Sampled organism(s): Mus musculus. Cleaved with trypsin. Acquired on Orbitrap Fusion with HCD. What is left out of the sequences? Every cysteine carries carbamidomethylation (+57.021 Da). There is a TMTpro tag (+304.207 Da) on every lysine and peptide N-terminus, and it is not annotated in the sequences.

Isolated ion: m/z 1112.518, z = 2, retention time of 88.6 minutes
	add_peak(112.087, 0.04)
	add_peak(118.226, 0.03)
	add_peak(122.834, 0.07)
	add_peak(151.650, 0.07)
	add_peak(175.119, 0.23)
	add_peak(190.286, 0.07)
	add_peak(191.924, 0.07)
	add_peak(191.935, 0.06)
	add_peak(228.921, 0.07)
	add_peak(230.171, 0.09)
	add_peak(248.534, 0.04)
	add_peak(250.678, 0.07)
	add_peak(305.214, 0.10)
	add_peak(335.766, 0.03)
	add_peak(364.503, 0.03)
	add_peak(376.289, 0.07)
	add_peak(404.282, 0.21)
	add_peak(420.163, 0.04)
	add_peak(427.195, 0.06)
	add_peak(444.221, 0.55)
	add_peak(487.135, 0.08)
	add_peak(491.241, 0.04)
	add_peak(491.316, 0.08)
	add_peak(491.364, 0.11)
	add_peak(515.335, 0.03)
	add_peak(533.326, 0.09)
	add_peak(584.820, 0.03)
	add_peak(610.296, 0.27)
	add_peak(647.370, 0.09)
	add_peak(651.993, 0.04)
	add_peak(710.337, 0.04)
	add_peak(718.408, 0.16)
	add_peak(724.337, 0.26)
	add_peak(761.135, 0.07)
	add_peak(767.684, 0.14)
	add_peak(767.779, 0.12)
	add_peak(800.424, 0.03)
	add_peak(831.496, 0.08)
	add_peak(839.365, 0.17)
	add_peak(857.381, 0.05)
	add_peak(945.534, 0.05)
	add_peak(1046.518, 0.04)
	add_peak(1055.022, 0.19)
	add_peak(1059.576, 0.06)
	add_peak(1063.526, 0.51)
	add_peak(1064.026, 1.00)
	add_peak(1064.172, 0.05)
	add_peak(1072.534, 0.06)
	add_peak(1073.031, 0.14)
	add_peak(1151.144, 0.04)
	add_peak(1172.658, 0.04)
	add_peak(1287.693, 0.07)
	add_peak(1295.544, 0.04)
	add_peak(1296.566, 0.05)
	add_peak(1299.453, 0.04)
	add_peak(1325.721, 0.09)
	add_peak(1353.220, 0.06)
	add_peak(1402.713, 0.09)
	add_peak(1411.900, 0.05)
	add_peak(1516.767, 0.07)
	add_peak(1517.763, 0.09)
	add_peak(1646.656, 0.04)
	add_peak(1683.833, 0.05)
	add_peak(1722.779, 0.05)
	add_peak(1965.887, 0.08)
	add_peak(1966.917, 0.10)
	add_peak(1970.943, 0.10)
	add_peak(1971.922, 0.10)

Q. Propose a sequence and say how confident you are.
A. VENALNNLDDNPS[Phospho]PGDR
Reliability: confident
Also possible: none close

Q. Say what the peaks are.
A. 175.119: y1 +R | 444.221: y4 +PGD | 404.282: b1 +V | 533.326: b2 +E | 647.370: b3 +N | 718.408: b4 +A | 831.496: b5 +L | 945.534: b6 +N | 1059.576: b7 +N | 1172.658: b8 +L | 1287.693: b9 +D | 1402.713: b10 +D | 1516.767: b11 +N | 427.195: y4-NH3 | 610.296: y6-H3PO4 | 724.337: y7-H3PO4 | 839.365: y8-H3PO4 | 1722.779: y16-H3PO4 | 376.289: a1 | 1063.526: parent-H3PO4²⁺ | 112.087: immonium R-NH3 | 305.214: whole tag | 1064.026: parent-H3PO4²⁺ iso1 | 1517.763: b11 iso1

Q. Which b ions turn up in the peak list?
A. b1, b2, b3, b4, b5, b6, b7, b8, b9, b10 and b11.

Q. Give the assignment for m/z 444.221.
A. m/z 444.221 corresponds to y4, i.e. the last 4 residues (PGDR), charge 1+.

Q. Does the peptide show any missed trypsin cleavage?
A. Zero missed sites.